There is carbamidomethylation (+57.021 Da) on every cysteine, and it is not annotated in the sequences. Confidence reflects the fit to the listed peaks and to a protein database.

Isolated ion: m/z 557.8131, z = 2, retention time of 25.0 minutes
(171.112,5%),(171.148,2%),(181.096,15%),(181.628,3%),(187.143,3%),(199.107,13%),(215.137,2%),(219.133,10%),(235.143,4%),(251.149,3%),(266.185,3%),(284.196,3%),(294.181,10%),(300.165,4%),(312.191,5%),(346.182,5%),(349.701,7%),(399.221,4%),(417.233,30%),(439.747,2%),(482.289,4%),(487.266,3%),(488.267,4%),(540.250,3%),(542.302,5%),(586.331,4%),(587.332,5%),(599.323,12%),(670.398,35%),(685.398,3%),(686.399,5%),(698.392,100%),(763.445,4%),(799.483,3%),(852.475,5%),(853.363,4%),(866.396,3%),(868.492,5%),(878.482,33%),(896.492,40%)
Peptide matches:
- RTGQVGVPTIS	0.75
Observed mass: 1113.612 Da
Identified fragments:
y2: 219.133
y4: 417.233
b5: 542.302
b6: 599.323
b6^2: 300.165
b7: 698.392
b7^2: 349.701
b9: 896.492
y4-18: 399.221
b9-18: 878.482
b9-18^2: 439.747
a7: 670.398
a9: 868.492
int(PT-28): 171.112
int(PT-18): 181.096
int(TI-28): 187.143
int(PT): 199.107
int(TI): 215.137
int(PTI-18): 294.181
int(PTI): 312.191

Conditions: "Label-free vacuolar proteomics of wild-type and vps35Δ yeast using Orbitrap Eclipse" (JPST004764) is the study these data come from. Sample: Saccharomyces cerevisiae. Sample conditions: strain: BY4741; material: isolated vacuoles; genotype: vps35 deletion; time: stationary phase. The peptides come from proteins digested with trypsin. Tandem mass spectra were obtained on Orbitrap Eclipse by means of HCD fragmentation.